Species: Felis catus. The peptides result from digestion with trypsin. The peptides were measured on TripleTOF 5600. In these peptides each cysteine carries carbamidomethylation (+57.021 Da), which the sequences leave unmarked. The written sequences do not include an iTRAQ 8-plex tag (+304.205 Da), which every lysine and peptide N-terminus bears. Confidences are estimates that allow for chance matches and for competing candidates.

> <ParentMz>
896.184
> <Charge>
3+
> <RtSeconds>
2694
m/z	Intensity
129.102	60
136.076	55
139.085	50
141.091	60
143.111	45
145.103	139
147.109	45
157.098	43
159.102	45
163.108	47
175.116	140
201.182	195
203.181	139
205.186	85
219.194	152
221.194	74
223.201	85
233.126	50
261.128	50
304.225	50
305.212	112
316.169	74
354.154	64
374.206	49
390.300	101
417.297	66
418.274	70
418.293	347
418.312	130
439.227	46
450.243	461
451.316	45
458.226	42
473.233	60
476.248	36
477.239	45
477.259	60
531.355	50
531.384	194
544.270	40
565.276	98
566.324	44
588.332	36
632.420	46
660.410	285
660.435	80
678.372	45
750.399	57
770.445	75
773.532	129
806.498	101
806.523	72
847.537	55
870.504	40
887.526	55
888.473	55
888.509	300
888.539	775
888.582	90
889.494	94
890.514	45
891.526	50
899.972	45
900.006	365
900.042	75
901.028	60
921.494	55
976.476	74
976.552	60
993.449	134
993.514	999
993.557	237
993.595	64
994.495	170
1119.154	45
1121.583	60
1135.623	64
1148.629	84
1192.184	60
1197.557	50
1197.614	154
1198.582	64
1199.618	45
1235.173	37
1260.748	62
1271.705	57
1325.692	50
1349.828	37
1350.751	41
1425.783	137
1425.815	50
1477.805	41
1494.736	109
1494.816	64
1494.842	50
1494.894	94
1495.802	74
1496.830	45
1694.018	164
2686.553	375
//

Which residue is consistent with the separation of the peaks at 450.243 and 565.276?
It works out to 115.033, which fits aspartate (D) (residue mass 115.027).

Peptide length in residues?
Residue count: 17.

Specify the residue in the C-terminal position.
R = arginine.

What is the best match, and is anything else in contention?
LLELDPYLKPFALDFQR - firm, 99%

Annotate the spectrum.
imm Y: 136.076
y1: 175.116
tag ion: 305.212
PYL internal: 374.206
a1: 390.300
b1: 418.293
y3: 450.243
b2: 531.384
y4: 565.276
a3: 632.420
b3: 660.435
b9²⁺: 847.537
b10-NH3²⁺: 887.526
b5: 888.539
p-NH3³⁺: 890.514
y12²⁺: 900.006
y8-NH3: 976.476
y8: 993.514
b14²⁺: 1119.154
b7: 1148.629
y9: 1425.815
b9: 1694.018
p: 2686.553